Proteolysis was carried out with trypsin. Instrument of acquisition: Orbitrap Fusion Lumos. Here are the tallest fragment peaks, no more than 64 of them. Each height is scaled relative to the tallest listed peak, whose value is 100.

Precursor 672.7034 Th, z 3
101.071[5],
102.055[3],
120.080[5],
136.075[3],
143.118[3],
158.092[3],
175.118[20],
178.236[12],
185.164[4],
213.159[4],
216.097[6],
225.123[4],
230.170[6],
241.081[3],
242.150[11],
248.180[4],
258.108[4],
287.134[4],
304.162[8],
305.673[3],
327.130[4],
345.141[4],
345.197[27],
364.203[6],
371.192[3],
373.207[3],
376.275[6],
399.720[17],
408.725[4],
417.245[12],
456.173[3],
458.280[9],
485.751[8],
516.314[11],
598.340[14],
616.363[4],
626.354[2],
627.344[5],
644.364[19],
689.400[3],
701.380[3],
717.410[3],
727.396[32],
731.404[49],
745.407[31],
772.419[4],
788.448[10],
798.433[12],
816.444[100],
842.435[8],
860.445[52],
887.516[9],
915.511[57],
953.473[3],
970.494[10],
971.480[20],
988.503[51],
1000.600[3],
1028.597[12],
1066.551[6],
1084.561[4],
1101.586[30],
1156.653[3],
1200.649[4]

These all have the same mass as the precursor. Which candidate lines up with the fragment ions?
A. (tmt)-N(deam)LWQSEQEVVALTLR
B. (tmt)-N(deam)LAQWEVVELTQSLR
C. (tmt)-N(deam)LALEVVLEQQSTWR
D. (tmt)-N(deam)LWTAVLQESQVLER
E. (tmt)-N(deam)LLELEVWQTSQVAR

D - (tmt)-N(deam)LWTAVLQESQVLER. Looking at matched b and y ions, we get 7 for A, 3 for B, 3 for C, 17 for D and 3 for E.

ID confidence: 99%
Labelled peaks: Imm-Q = 101.071, Imm-E = 102.055, y1-NH3 = 158.092, y1 = 175.118, int VL-CO = 185.164, int VL = 213.159, int SQ = 216.097, cleaved tag = 230.170, int LQ = 242.150, int QE = 258.108, y2-NH3 = 287.134, y2 = 304.162, int QES-H2O = 327.130, int QES = 345.141, b1 = 345.197, int LQE = 371.192, y3 = 417.245, b2 = 458.280, y8-H2O++ = 485.751, y4 = 516.314, a3 = 616.363, b3-H2O = 626.354, b3 = 644.364, a4 = 717.410, b4-H2O = 727.396, y6 = 731.404, b4 = 745.407, a5 = 788.448, b5-H2O = 798.433, b5 = 816.444, y7-H2O = 842.435, y7 = 860.445, a6 = 887.516, b6 = 915.511, y8-H2O = 970.494, y8-NH3 = 971.480, y8 = 988.503, a7 = 1000.600, b7 = 1028.597, y9-NH3 = 1084.561, y9 = 1101.586, b8 = 1156.653, y10 = 1200.649